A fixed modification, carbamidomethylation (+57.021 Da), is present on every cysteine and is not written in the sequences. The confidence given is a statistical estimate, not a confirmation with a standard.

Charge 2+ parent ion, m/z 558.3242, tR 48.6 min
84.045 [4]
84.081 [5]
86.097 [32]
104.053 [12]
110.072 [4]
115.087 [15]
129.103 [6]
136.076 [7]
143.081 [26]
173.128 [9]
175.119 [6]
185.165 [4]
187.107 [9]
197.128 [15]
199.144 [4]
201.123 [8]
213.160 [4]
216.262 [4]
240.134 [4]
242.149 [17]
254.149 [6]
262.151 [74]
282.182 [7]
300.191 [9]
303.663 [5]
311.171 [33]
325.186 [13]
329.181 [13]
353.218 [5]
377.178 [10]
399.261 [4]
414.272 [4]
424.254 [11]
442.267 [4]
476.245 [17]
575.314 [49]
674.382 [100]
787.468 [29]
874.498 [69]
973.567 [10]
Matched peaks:
ion	m/z
y(1)	175.119
y(2)	262.151
y(3)	377.178
y(4)	476.245
y(5)	575.314
y(6)	674.382
y(7)	787.468
y(8)	874.498
y(9)	973.567
b(2)	143.081
b(3)	242.149
b(4)	329.181
b(5)	442.267
b(4)-H2O	311.171
b(5)-H2O	424.254
a(2)	115.087
a(5)	414.272
internal-SI-CO	173.128
internal-IV-CO	185.165
internal-VS	187.107
internal-VV	199.144
internal-SI	201.123
internal-IV	213.160
internal-VSI-H2O	282.182
internal-VSI	300.191
internal-VSIV	399.261
immonium L/I	86.097
Putative IDs:
1) AAVSIVVVDSR: 0.99
Modified residues: none
Calculated mass: 1114.6346 Da
Mass error: -0.7 ppm

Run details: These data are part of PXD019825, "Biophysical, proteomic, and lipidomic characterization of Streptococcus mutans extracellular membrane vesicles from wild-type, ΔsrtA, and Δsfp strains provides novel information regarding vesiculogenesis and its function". Sample from Streptococcus mutans serotype C. The sample: material: cytoplasmic membrane; medium: Terleckyj defined medium; genotype: wild type. Protease used: trypsin. The mass spectrometer used for acquisition was Q Exactive HF.